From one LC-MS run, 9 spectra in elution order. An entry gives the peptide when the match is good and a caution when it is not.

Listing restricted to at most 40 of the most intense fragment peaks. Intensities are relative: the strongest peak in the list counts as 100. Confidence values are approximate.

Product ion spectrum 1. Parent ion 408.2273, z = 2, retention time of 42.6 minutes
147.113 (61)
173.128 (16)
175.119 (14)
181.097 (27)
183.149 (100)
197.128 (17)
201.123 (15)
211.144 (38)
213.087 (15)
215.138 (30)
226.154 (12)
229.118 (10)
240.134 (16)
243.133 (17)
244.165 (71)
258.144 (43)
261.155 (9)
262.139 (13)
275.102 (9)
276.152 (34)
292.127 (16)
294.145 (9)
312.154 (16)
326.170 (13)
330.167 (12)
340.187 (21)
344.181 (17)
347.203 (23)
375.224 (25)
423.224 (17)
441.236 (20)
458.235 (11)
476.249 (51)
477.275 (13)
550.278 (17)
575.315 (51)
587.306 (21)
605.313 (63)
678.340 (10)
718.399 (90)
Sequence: PLETVEK
ID confidence: 0.99
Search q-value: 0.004; Taxon: Bdellovibrio bacteriovorus
Marked peaks:
147.113 (61) (y1)
173.128 (16) (internal TV-CO)
175.119 (14) (unassigned)
181.097 (27) (unassigned)
183.149 (100) (a2)
197.128 (17) (unassigned)
201.123 (15) (internal TV)
211.144 (38) (b2)
213.087 (15) (unassigned)
215.138 (30) (internal LE-CO)
226.154 (12) (unassigned)
229.118 (10) (internal VE)
240.134 (16) (unassigned)
243.133 (17) (internal LE)
244.165 (71) (unassigned)
258.144 (43) (y2-H2O)
261.155 (9) (unassigned)
262.139 (13) (unassigned)
275.102 (9) (unassigned)
276.152 (34) (y2)
292.127 (16) (unassigned)
294.145 (9) (unassigned)
312.154 (16) (internal ETV-H2O)
326.170 (13) (internal LET-H2O)
330.167 (12) (internal ETV)
340.187 (21) (b3)
344.181 (17) (internal LET)
347.203 (23) (unassigned)
375.224 (25) (y3)
423.224 (17) (b4-H2O)
441.236 (20) (b4)
458.235 (11) (unassigned)
476.249 (51) (unassigned)
477.275 (13) (unassigned)
550.278 (17) (unassigned)
575.315 (51) (unassigned)
587.306 (21) (y5-H2O)
605.313 (63) (y5)
678.340 (10) (unassigned)
718.399 (90) (y6)

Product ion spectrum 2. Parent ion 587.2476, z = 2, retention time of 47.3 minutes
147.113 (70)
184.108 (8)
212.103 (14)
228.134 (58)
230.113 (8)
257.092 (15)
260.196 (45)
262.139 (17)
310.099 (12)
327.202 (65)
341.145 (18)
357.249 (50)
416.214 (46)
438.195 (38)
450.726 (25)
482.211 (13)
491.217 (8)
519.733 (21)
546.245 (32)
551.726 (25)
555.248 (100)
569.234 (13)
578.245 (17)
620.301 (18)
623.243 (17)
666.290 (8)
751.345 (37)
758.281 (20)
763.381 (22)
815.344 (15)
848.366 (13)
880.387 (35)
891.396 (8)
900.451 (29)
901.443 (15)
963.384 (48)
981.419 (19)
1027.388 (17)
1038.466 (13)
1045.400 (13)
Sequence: no reliable match

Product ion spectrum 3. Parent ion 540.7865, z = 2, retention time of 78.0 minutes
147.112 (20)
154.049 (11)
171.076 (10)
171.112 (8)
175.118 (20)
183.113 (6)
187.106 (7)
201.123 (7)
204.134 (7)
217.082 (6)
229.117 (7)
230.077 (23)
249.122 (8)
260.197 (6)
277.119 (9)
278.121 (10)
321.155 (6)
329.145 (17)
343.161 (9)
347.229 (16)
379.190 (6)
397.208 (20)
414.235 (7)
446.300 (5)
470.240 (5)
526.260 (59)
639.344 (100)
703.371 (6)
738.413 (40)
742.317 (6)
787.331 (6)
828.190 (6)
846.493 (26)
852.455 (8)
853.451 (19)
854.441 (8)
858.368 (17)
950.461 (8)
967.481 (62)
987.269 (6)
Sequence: LN[+0.9840]NVISTYR
ID confidence: 0.90
Close rivals: LNN[+0.9840]VISTYR (0.05)
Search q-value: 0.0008; Taxon: Bdellovibrio bacteriovorus
Marked peaks (top candidate):
147.112 (20) (unassigned)
154.049 (11) (unassigned)
171.076 (10) (unassigned)
171.112 (8) (unassigned)
175.118 (20) (y1)
183.113 (6) (unassigned)
187.106 (7) (unassigned)
201.123 (7) (a2)
204.134 (7) (unassigned)
217.082 (6) (unassigned)
229.117 (7) (b2)
230.077 (23) (internal N[+0.9840]N)
249.122 (8) (unassigned)
260.197 (6) (unassigned)
277.119 (9) (unassigned)
278.121 (10) (unassigned)
321.155 (6) (y2-NH3)
329.145 (17) (internal N[+0.9840]NV)
343.161 (9) (b3)
347.229 (16) (unassigned)
379.190 (6) (unassigned)
397.208 (20) (unassigned)
414.235 (7) (internal NVIS)
446.300 (5) (unassigned)
470.240 (5) (unassigned)
526.260 (59) (y4)
639.344 (100) (y5)
703.371 (6) (unassigned)
738.413 (40) (y6)
742.317 (6) (unassigned)
787.331 (6) (unassigned)
828.190 (6) (unassigned)
846.493 (26) (unassigned)
852.455 (8) (y7)
853.451 (19) (unassigned)
854.441 (8) (unassigned)
858.368 (17) (unassigned)
950.461 (8) (y8-NH3)
967.481 (62) (y8)
987.269 (6) (unassigned)

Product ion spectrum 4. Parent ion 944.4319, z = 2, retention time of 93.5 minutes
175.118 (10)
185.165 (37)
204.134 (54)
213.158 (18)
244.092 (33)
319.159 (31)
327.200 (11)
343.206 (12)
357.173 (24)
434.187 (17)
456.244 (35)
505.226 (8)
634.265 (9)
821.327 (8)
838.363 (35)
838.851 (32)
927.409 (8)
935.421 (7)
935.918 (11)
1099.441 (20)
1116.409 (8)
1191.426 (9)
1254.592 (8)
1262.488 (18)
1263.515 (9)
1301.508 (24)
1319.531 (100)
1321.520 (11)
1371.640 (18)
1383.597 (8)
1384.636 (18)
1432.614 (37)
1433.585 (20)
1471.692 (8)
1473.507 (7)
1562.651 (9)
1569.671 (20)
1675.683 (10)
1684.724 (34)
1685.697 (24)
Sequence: VLNELGYTNVEEADDGK plus a sodium ion in place of a proton (+21.982 Da), site not determined
ID confidence: 0.90
Marked peaks:
175.118 (10) (unassigned)
185.165 (37) (a2)
204.134 (54) (y2)
213.158 (18) (b2)
244.092 (33) (internal NE)
319.159 (31) (y3)
327.200 (11) (b3)
343.206 (12) (unassigned)
357.173 (24) (internal LNE)
434.187 (17) (y4)
456.244 (35) (b4)
505.226 (8) (y5)
634.265 (9) (y6)
821.327 (8) (unassigned)
838.363 (35) (y15++)
838.851 (32) (unassigned)
927.409 (8) (unassigned)
935.421 (7) (prec-H2O++)
935.918 (11) (prec-NH3++)
1099.441 (20) (y10)
1116.409 (8) (unassigned)
1191.426 (9) (unassigned)
1254.592 (8) (b11)
1262.488 (18) (unassigned)
1263.515 (9) (unassigned)
1301.508 (24) (y12-H2O)
1319.531 (100) (y12)
1321.520 (11) (unassigned)
1371.640 (18) (unassigned)
1383.597 (8) (unassigned)
1384.636 (18) (unassigned)
1432.614 (37) (y13)
1433.585 (20) (unassigned)
1471.692 (8) (unassigned)
1473.507 (7) (unassigned)
1562.651 (9) (unassigned)
1569.671 (20) (unassigned)
1675.683 (10) (y15)
1684.724 (34) (b15)
1685.697 (24) (unassigned)

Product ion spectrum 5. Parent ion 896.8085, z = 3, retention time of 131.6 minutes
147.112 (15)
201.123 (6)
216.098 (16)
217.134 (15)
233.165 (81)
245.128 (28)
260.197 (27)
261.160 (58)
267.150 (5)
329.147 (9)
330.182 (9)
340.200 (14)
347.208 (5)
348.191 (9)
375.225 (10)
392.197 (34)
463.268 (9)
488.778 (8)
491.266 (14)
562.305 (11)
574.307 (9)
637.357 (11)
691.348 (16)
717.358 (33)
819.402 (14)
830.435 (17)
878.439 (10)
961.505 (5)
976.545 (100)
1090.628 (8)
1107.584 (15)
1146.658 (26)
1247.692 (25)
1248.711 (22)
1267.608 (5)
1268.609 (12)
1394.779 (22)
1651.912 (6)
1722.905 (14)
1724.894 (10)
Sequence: FLSQPFFVAEQFTGLPGK[+57.0215]YVDIK
ID confidence: 0.70
Marked peaks:
147.112 (15) (y1)
201.123 (6) (internal LS)
216.098 (16) (internal SQ)
217.134 (15) (internal PF-CO)
233.165 (81) (a2)
245.128 (28) (internal PF)
260.197 (27) (y2)
261.160 (58) (b2)
267.150 (5) (unassigned)
329.147 (9) (internal AEQ)
330.182 (9) (b3-H2O)
340.200 (14) (internal PGK[+57.0215])
347.208 (5) (unassigned)
348.191 (9) (b3)
375.225 (10) (y3)
392.197 (34) (internal PFF)
463.268 (9) (unassigned)
488.778 (8) (y8++)
491.266 (14) (internal PFFV)
562.305 (11) (internal PFFVA)
574.307 (9) (unassigned)
637.357 (11) (y5)
691.348 (16) (internal PFFVAE)
717.358 (33) (internal PGK[+57.0215]YVD)
819.402 (14) (unassigned)
830.435 (17) (unassigned)
878.439 (10) (unassigned)
961.505 (5) (unassigned)
976.545 (100) (y8)
1090.628 (8) (unassigned)
1107.584 (15) (unassigned)
1146.658 (26) (y10)
1247.692 (25) (y11)
1248.711 (22) (unassigned)
1267.608 (5) (unassigned)
1268.609 (12) (unassigned)
1394.779 (22) (y12)
1651.912 (6) (unassigned)
1722.905 (14) (y15)
1724.894 (10) (unassigned)

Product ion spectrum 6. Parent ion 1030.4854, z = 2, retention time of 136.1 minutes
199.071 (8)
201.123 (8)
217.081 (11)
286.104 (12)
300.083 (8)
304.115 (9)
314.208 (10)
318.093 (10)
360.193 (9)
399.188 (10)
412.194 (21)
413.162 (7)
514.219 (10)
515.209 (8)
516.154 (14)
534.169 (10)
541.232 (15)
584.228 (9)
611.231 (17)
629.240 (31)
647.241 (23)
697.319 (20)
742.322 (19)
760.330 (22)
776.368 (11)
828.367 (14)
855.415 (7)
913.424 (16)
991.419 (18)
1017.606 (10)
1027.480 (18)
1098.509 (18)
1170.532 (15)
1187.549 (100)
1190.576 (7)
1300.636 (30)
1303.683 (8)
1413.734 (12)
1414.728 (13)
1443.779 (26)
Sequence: DDSESLLLPVYMGVEHNAA
ID confidence: 0.99
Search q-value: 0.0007; Taxon: Bdellovibrio bacteriovorus
Marked peaks:
199.071 (8) (internal SE-H2O)
201.123 (8) (internal SL)
217.081 (11) (internal SE)
286.104 (12) (internal SES-H2O)
300.083 (8) (b3-H2O)
304.115 (9) (internal SES)
314.208 (10) (internal SLL)
318.093 (10) (b3)
360.193 (9) (internal PVY)
399.188 (10) (unassigned)
412.194 (21) (y4)
413.162 (7) (unassigned)
514.219 (10) (unassigned)
515.209 (8) (unassigned)
516.154 (14) (b5-H2O)
534.169 (10) (b5)
541.232 (15) (y5)
584.228 (9) (unassigned)
611.231 (17) (unassigned)
629.240 (31) (b6-H2O)
647.241 (23) (b6)
697.319 (20) (y7)
742.322 (19) (b7-H2O)
760.330 (22) (b7)
776.368 (11) (unassigned)
828.367 (14) (y8)
855.415 (7) (b8-H2O)
913.424 (16) (unassigned)
991.419 (18) (y9)
1017.606 (10) (unassigned)
1027.480 (18) (unassigned)
1098.509 (18) (unassigned)
1170.532 (15) (y11-NH3)
1187.549 (100) (y11)
1190.576 (7) (unassigned)
1300.636 (30) (y12)
1303.683 (8) (unassigned)
1413.734 (12) (y13)
1414.728 (13) (y13 M+1)
1443.779 (26) (unassigned)

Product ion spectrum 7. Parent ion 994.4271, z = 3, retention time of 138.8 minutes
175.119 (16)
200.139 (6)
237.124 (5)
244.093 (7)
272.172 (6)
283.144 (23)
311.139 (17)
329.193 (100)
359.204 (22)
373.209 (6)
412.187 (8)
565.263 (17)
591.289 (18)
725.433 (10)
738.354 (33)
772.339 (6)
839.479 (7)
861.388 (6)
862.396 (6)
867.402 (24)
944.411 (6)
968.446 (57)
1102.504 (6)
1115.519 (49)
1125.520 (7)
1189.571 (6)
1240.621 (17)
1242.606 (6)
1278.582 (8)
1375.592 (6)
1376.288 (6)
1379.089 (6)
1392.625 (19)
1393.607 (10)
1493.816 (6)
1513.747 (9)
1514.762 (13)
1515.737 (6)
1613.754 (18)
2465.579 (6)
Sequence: YFTYTNATYDQGYNYFTEFFDGPR with an M+1 precursor
ID confidence: 0.70
Close rivals: YFTYTNATYDQ[+0.9840]GYNYFTEFFDGPR (0.15); YFTYTNATYDQGYN[+0.9840]YFTEFFDGPR (0.10)
Taxon: Bdellovibrio bacteriovorus
Marked peaks (top candidate):
175.119 (16) (y1)
200.139 (6) (unassigned)
237.124 (5) (unassigned)
244.093 (7) (internal DQ)
272.172 (6) (y2)
283.144 (23) (a2)
311.139 (17) (b2)
329.193 (100) (y3)
359.204 (22) (unassigned)
373.209 (6) (unassigned)
412.187 (8) (b3)
565.263 (17) (unassigned)
591.289 (18) (y5)
725.433 (10) (unassigned)
738.354 (33) (y6)
772.339 (6) (b6-H2O)
839.479 (7) (unassigned)
861.388 (6) (b7)
862.396 (6) (b7 M+1)
867.402 (24) (y7)
944.411 (6) (b8-H2O)
968.446 (57) (y8)
1102.504 (6) (unassigned)
1115.519 (49) (y9)
1125.520 (7) (unassigned)
1189.571 (6) (unassigned)
1240.621 (17) (unassigned)
1242.606 (6) (unassigned)
1278.582 (8) (y10)
1375.592 (6) (y11-NH3)
1376.288 (6) (unassigned)
1379.089 (6) (unassigned)
1392.625 (19) (y11)
1393.607 (10) (unassigned)
1493.816 (6) (unassigned)
1513.747 (9) (unassigned)
1514.762 (13) (unassigned)
1515.737 (6) (unassigned)
1613.754 (18) (unassigned)
2465.579 (6) (unassigned)

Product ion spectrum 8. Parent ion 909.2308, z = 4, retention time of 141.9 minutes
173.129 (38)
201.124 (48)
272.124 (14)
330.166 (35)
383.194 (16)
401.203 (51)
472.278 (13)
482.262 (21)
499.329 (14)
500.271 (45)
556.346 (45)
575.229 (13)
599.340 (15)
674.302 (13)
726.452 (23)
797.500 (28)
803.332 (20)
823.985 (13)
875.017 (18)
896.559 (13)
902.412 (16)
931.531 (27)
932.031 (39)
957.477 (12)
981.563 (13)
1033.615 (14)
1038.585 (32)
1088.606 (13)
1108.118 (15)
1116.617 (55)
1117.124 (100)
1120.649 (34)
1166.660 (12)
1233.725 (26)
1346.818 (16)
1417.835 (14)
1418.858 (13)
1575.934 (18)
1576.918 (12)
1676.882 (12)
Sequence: SLEAVVESC[+57.0215]VNNVGVDVNTASAALLSHVAGIGPALAK with an M+1 precursor
ID confidence: 0.95
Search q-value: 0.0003
Marked peaks:
173.129 (38) (a2)
201.124 (48) (b2)
272.124 (14) (internal GVD)
330.166 (35) (b3)
383.194 (16) (b4-H2O)
401.203 (51) (b4)
472.278 (13) (a5)
482.262 (21) (b5-H2O)
499.329 (14) (y5)
500.271 (45) (b5)
556.346 (45) (y6)
575.229 (13) (unassigned)
599.340 (15) (b6)
674.302 (13) (unassigned)
726.452 (23) (y8)
797.500 (28) (unassigned)
803.332 (20) (unassigned)
823.985 (13) (y18++)
875.017 (18) (unassigned)
896.559 (13) (y10)
902.412 (16) (unassigned)
931.531 (27) (y20++)
932.031 (39) (y20++ M+1)
957.477 (12) (unassigned)
981.563 (13) (unassigned)
1033.615 (14) (y11)
1038.585 (32) (y22++)
1088.606 (13) (unassigned)
1108.118 (15) (y24-NH3++)
1116.617 (55) (y24++)
1117.124 (100) (y24++ M+1)
1120.649 (34) (y12)
1166.660 (12) (unassigned)
1233.725 (26) (y13)
1346.818 (16) (y14)
1417.835 (14) (unassigned)
1418.858 (13) (unassigned)
1575.934 (18) (y17)
1576.918 (12) (unassigned)
1676.882 (12) (unassigned)

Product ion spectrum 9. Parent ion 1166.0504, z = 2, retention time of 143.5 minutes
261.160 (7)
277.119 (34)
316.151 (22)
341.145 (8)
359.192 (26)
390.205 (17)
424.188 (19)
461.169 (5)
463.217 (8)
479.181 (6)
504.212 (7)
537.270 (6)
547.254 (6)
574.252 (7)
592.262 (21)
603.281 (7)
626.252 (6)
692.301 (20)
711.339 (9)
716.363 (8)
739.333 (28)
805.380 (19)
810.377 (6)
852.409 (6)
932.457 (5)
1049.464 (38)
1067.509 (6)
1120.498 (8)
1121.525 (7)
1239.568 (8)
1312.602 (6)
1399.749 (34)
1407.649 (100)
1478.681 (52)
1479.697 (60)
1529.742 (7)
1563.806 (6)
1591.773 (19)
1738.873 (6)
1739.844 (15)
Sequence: SDIFEFIAPAGDYVLSMDPDK with an M+1 precursor
ID confidence: 0.99
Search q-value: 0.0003; Taxon: Bdellovibrio bacteriovorus
Marked peaks:
261.160 (7) (internal IF)
277.119 (34) (internal FE)
316.151 (22) (b3)
341.145 (8) (internal PAGD)
359.192 (26) (y3)
390.205 (17) (internal IFE)
424.188 (19) (internal FEF)
461.169 (5) (unassigned)
463.217 (8) (b4)
479.181 (6) (unassigned)
504.212 (7) (internal PAGDY)
537.270 (6) (internal IFEF)
547.254 (6) (unassigned)
574.252 (7) (b5-H2O)
592.262 (21) (b5)
603.281 (7) (internal PAGDYV)
626.252 (6) (unassigned)
692.301 (20) (y6)
711.339 (9) (a6)
716.363 (8) (unassigned)
739.333 (28) (b6)
805.380 (19) (y7)
810.377 (6) (unassigned)
852.409 (6) (b7)
932.457 (5) (unassigned)
1049.464 (38) (unassigned)
1067.509 (6) (y9)
1120.498 (8) (unassigned)
1121.525 (7) (unassigned)
1239.568 (8) (y11)
1312.602 (6) (unassigned)
1399.749 (34) (unassigned)
1407.649 (100) (y13)
1478.681 (52) (y14)
1479.697 (60) (y14 M+1)
1529.742 (7) (unassigned)
1563.806 (6) (unassigned)
1591.773 (19) (y15)
1738.873 (6) (unassigned)
1739.844 (15) (unassigned)

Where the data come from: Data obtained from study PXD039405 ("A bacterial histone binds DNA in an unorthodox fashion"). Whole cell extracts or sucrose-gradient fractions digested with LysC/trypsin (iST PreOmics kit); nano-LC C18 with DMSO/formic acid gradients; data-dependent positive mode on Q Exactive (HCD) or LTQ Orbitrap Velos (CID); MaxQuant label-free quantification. The sample: organism: Bdellovibrio bacteriovorus; material: cells; extract: whole cell extract; method: Q Exactive, HCD, 120 min gradient. Digested with trypsin. For these spectra the fragmentation method was HCD.